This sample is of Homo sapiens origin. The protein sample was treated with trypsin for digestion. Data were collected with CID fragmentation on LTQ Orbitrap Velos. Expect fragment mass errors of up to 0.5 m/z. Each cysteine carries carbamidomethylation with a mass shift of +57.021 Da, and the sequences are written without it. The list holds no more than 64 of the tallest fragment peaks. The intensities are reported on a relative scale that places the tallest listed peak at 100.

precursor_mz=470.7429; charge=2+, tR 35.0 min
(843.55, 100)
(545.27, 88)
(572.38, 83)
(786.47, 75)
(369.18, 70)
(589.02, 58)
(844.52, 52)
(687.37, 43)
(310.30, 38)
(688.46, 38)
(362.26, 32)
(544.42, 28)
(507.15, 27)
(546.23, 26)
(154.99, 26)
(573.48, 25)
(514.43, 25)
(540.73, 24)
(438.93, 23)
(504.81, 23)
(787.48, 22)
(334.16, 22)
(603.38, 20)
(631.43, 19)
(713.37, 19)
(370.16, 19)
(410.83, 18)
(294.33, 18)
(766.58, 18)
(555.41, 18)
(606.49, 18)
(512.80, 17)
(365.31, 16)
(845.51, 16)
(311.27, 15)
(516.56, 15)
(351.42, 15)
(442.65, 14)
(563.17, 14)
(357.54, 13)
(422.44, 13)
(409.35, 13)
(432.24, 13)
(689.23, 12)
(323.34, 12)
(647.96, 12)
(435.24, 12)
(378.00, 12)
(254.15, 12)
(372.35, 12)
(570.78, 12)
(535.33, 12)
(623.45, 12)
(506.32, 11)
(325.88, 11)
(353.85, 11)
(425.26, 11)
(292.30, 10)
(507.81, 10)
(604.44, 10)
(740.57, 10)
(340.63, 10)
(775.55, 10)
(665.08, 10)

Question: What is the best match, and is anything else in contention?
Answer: PGVDYVYK
Match confidence: 0.99

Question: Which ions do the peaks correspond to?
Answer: b2 = 154.99; b3 = 254.15; y2-H2O = 292.30; y2 = 310.30; b4 = 369.18; b4 13C = 370.16; y3 = 409.35; y7++ = 422.44; y4 = 572.38; y4 13C = 573.48; b6 = 631.43; y5 = 687.37; y6 = 786.47; y6 13C = 787.48; y7 = 843.55; y7 13C = 844.52

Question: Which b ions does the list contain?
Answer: b2, b3, b4 and b6.

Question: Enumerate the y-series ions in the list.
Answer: y2, y3, y4, y5, y6 and y7.

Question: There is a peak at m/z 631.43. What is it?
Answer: m/z 631.43 corresponds to b6, i.e. the first 6 residues (PGVDYV), charge 1+.

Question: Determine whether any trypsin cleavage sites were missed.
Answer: Zero.